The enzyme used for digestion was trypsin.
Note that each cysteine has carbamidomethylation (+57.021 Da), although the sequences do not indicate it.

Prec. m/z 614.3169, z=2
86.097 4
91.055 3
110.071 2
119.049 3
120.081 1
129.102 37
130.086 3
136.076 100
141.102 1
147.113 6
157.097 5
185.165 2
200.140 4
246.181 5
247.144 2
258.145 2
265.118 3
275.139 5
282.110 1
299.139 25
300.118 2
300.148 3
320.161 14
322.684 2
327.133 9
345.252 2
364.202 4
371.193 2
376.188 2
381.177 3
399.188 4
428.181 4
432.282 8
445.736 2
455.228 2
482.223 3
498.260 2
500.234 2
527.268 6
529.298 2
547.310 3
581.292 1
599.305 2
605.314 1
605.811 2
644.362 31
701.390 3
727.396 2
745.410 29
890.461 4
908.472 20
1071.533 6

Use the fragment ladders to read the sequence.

A neutral mass of 1226.619 Da follows from the precursor at m/z 614.3169 with charge 2+.

We read the y series from the C-terminus, starting from water plus a proton (19.018):
y1 147.113: +128.095 = K
y2 246.181: +99.068 = V
y3 345.252: +99.071 = V
y4 432.282: +87.030 = S
y5 547.310: +115.028 = D
y6 644.362: +97.052 = P
y7 745.410: +101.048 = T
y8 908.472: +163.062 = Y
y9 1071.533: +163.061 = Y
Delta (MH+ - last y): 156.09 = tentatively R, or G + V, order unknown

The b series goes from the N-terminus, and its starting value is a proton (1.007):
b 157.097: +156.090 = tentatively R, or G + V, order unknown
b 320.161: +163.064 = Y

Partial sequence: {156.090}YYTPDSVVK.

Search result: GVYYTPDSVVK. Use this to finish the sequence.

GV weighs 156.090, for the gap of 156.090.
Peptide mass: 1226.618 Da (calculated).

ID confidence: confident, 99%
Interpreted peaks: 147.113 is y1, 246.181 is y2, 345.252 is y3, 432.282 is y4, 547.310 is y5, 644.362 is y6, 322.684 is y6^2, 745.410 is y7, 908.472 is y8, 1071.533 is y9, 157.097 is b2, 320.161 is b3, 130.086 is y1-17, 529.298 is y5-18, 727.396 is y7-18, 364.202 is y7-18^2, 890.461 is y8-18, 445.736 is y8-18^2, 527.268 is y9-18^2, 129.102 is a2, 605.314 is precursor-18^2, 265.118 is internal YT, 282.110 is internal PDS-18, 299.139 is internal YY-28, 300.118 is internal PDS, 327.133 is internal YY, 399.188 is internal PDSV, 428.181 is internal YYT, 498.260 is internal PDSVV, 136.076 is Imm-Y, 605.811 is precursor-18^2 M+1